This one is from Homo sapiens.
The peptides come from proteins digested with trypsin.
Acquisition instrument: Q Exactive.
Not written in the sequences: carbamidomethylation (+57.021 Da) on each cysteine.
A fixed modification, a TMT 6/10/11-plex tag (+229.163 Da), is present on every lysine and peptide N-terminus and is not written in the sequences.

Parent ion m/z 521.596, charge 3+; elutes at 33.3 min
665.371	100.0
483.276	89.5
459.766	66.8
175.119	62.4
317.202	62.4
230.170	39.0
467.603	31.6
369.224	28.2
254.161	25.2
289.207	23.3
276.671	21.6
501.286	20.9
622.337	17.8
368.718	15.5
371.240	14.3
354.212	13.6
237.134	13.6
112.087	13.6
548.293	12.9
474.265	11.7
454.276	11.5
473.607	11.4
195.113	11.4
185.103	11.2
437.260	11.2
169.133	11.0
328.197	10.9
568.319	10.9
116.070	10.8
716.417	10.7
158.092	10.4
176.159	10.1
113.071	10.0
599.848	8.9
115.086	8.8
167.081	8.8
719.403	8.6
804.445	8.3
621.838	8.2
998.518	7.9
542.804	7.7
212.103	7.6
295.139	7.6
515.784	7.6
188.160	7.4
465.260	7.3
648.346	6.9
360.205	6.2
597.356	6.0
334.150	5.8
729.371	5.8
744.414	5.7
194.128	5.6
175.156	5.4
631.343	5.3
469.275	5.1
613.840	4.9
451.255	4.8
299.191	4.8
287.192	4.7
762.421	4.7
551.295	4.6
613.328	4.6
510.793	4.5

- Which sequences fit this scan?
  SPS(ph)PRPNM(ox)PVR
Confidence in the match: high

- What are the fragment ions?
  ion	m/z
imm. R-NH3	112.087
y1-NH3	158.092
y1	175.119
cleaved tag	230.170
a1	289.207
b1	317.202
y3-NH3	354.212
b5-H3PO4 2+	368.718
y3	371.240
y4-CH4SO	454.276
PRPN internal	465.260
b7-H3PO4 2+	474.265
b3-H3PO4	483.276
y5-CH4SO	568.319
y6-CH4SO	665.371
y6	729.371

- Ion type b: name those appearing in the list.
  b1.

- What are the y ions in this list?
  y1, y3 and y6.